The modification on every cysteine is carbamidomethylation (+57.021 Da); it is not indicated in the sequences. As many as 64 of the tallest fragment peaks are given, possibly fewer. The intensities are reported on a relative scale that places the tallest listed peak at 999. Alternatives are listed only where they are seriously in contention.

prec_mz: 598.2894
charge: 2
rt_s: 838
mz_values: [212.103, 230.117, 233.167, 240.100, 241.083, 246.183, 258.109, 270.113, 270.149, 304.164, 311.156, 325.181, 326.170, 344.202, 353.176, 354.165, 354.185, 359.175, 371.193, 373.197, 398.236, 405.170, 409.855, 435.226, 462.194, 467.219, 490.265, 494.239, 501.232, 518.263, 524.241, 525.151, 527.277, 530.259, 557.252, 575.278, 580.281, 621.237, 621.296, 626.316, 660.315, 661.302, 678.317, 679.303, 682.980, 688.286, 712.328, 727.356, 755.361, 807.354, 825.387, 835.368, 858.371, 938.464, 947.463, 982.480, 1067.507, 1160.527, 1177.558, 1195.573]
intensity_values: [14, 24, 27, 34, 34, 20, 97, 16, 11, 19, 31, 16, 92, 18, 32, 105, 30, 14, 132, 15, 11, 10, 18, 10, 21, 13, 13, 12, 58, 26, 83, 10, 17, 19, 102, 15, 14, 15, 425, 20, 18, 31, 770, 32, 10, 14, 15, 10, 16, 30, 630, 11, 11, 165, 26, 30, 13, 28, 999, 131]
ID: QEIFGPGYER
Posterior probability: 99%
Other contenders: -
PTMs: none | Formula: C54H78N14O17 | Calculated mass: 1194.5669 Da | Precursor mass error: -2.2 ppm | Share of listed intensity explained: 63% | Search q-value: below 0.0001 | Protein match: Mannose-6-phosphate isomerase (Amuc_1245, B2URI5)
Identified fragments: {"304.16": "y2", "467.22": "y3", "524.24": "y4", "621.30": "y5", "311.16": "y5²⁺", "678.32": "y6", "825.39": "y7", "938.46": "y8", "1067.51": "y9", "258.11": "b2", "371.19": "b3", "518.26": "b4", "575.28": "b5", "660.32": "y6-H2O", "661.30": "y6-NH3", "240.10": "b2-H2O", "241.08": "b2-NH3", "353.18": "b3-H2O", "354.17": "b3-NH3", "501.23": "b4-NH3", "712.33": "b7-NH3", "230.12": "a2", "490.27": "a4", "1195.57": "precursor", "212.10": "int(GPG)"}

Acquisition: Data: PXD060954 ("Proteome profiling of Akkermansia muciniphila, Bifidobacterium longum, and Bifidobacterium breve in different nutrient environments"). Derived from Akkermansia muciniphila ATCC BAA-835. The sample: strain: ATCC BAA-835; treatment: monoculture; medium: BHI base medium; material: cell pellet; time: 24 h. Peptides were produced with trypsin as the protease. Which instrument? timsTOF Pro.